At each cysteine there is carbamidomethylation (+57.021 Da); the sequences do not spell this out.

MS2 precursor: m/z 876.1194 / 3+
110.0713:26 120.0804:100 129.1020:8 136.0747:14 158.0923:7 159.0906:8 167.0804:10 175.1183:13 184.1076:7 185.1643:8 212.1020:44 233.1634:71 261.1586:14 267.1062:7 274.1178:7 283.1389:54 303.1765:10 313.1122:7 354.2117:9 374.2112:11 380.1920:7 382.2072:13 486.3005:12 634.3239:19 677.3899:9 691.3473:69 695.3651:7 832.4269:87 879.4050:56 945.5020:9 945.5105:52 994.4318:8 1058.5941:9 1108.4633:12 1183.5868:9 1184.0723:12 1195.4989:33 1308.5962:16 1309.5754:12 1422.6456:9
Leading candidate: FLPNAVALEHLILSNN[+0.9840]GMGP[+15.9949]FAGAR
Conf.: very likely
Mods: deamidation on N16 and oxidation on P20
Mass error: -0.4 ppm
Share of listed intensity explained: 68%
Bond coverage: 11 of 24
Protein: GTPase-activating protein (DASC09_028610, A0AAV5QLS3)
Position in protein: 128-152
Residues the ladder does not order: F1-L2, P3-I12, G17-M18, P20-F21, G23-A24
Peak annotations:
110.0713 H immonium
120.0804 F immonium
158.0923 y1-NH3
175.1183 y1
184.1076 int PN-CO
212.1020 int PN
233.1634 a2
261.1586 b2
267.1062 int EH
283.1389 int PNA
303.1765 y3
374.2112 y4
380.1920 int LEH
382.2072 int PNAV
634.3239 y6
691.3473 y7
879.4050 y9
994.4318 y10
1108.4633 y11
1183.5868 y23²⁺
1195.4989 y12
1308.5962 y13

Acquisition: The sample was sourced from Saccharomycopsis capsularis. Recorded for this sample: strain: NRRL Y-17639; genotype: tRNA-Leu(CAG) deletion; material: cells; treatment: sporulation condition; medium: YM agar; time: 24 days at 25 °C. The proteins had been digested by trypsin. Analysis was carried out on Q Exactive. Processing: isotope clusters collapsed and converted to charge 1; other peaks left as measured.